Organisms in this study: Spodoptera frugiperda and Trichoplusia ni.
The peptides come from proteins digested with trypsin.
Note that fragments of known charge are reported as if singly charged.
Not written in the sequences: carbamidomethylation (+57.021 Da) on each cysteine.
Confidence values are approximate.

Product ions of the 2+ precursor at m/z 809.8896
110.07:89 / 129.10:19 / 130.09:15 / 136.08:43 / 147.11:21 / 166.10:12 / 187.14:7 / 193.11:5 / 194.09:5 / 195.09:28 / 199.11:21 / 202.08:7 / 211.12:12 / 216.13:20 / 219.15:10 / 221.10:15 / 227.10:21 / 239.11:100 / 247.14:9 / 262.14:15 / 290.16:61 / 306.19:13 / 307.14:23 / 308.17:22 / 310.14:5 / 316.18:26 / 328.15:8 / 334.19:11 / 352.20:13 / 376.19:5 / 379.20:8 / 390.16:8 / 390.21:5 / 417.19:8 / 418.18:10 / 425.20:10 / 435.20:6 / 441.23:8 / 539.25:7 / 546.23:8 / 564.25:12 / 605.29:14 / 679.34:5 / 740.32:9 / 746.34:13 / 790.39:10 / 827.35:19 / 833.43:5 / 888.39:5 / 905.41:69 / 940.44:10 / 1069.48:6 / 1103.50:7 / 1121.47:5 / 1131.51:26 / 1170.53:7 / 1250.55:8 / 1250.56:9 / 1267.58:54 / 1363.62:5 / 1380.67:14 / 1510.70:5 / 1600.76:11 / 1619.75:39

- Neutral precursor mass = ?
  1617.765 Da, the result of (m/z minus 1.00728) times 2.

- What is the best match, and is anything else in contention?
  HTLPTELSNSNYDK
How sure: firm

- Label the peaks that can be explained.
  immonium H 110.07
y1-H2O 129.10
y1-NH3 130.09
immonium Y 136.08
y1 147.11
PT internal 199.11
SN internal 202.08
a2 211.12
b2-H2O 221.10
b2 239.11
y2 262.14
PTE-H2O internal 310.14
PTE internal 328.15
b3-H2O 334.19
b3 352.20
y3 425.20
LPTE internal 441.23
y4 539.25
b6 679.34
y6 740.32
y7 827.35
y8 940.44
y9 1069.48
y10 1170.53
y11-NH3 1250.56
y11 1267.58
y12 1380.67

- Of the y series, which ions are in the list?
  y1, y2, y3, y4, y6, y7, y8, y9, y10, y11 and y12.